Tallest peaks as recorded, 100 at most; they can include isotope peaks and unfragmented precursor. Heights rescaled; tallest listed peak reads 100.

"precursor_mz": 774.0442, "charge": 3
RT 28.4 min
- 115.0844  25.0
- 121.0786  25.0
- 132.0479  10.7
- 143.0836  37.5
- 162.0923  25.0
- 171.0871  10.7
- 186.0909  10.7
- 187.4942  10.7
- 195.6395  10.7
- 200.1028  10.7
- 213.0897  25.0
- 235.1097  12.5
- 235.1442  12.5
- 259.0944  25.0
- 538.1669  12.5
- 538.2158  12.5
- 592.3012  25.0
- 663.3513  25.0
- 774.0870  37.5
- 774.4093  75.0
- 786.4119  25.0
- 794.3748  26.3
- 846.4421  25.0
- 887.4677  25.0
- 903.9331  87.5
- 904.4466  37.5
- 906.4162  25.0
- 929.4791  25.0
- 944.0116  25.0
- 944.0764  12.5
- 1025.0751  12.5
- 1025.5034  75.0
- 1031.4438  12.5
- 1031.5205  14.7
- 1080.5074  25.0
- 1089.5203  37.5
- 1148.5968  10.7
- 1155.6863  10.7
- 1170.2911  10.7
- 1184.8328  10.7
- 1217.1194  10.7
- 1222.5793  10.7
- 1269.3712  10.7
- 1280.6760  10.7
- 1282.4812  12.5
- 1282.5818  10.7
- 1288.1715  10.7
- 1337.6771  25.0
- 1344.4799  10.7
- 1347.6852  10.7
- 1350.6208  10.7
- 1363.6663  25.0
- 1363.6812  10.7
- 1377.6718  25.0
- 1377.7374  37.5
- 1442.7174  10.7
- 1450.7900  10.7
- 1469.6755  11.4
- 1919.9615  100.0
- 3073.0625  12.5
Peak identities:
- 906.4162: y8+
- 1363.6663: y12+
- 846.4421: y15++
- 903.9331: y16++
- 1919.9615: y17+
- 1089.5203: y19++
- 143.0836: b2+
- 1080.5074: y19-H2O++
- 115.0844: a2+
Likeliest peptide: AAEEIDSQITDIKDELASESR (fairly confident)
Mods: none
Chemical formula: C95H158N26O41
Theoretical neutral mass: 2319.1078 Da
Mass error: +1.3 ppm
Matched intensity: 29%
Bonds covered: 6 of 20
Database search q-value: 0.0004
Observed mass: 2319.111 Da

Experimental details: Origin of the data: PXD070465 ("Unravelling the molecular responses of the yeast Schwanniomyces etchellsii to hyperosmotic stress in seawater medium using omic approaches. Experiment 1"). Sample details: organism: Schwanniomyces etchellsii; strain: CECT 11406; material: yeast cells. Proteolytic enzyme: trypsin. The mass spectrometer was TripleTOF 6600+.